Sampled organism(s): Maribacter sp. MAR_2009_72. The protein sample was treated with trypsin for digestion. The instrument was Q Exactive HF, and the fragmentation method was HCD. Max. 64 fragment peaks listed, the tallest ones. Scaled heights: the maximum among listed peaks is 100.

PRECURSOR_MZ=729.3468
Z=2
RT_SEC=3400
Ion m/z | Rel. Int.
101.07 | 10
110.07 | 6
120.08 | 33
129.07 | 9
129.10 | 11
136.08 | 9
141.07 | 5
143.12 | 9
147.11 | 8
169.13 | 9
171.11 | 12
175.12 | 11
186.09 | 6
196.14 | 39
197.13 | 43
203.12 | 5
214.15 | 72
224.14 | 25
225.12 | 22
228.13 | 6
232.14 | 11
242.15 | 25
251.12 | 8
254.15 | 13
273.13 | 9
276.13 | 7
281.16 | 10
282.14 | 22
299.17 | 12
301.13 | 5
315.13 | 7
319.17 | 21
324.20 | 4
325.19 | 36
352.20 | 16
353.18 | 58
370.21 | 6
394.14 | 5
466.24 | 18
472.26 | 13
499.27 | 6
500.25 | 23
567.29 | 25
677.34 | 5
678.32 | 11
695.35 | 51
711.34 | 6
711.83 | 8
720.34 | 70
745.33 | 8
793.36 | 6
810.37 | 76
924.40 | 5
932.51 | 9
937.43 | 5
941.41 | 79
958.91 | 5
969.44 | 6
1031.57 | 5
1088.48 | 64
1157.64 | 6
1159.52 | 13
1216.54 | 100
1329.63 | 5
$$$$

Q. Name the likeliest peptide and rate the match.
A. {"QLGAFMDQTFSGR": "99%"}

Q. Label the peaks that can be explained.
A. a1 = 101.07 | immonium F = 120.08 | internal-GA = 129.07 | internal-LG-CO = 143.12 | internal-LG = 171.11 | y1 = 175.12 | a2 = 214.15 | b2-H2O = 224.14 | b2-NH3 = 225.12 | y2 = 232.14 | b2 = 242.15 | internal-GAF = 276.13 | b3-H2O = 281.16 | b3-NH3 = 282.14 | b3 = 299.17 | y3 = 319.17 | b4-H2O = 352.20 | b4-NH3 = 353.18 | b4 = 370.21 | internal-FMD = 394.14 | y4 = 466.24 | b5-H2O = 499.27 | b5-NH3 = 500.25 | y5 = 567.29 | y6-H2O = 677.34 | y6-NH3 = 678.32 | y6 = 695.35 | precursor-H2O^2+ = 720.34 | b7-H2O = 745.33 | y7 = 810.37 | y8-NH3 = 924.40 | y8 = 941.41 | y9 = 1088.48 | y10 = 1159.52 | y11 = 1216.54 | y12 = 1329.63

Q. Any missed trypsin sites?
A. None present.

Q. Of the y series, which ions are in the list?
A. y1, y2, y3, y4, y5, y6, y7, y8, y9, y10, y11 and y12.

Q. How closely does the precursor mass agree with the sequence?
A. From the calculated m/z, 729.3457, an error of +1.5 ppm follows.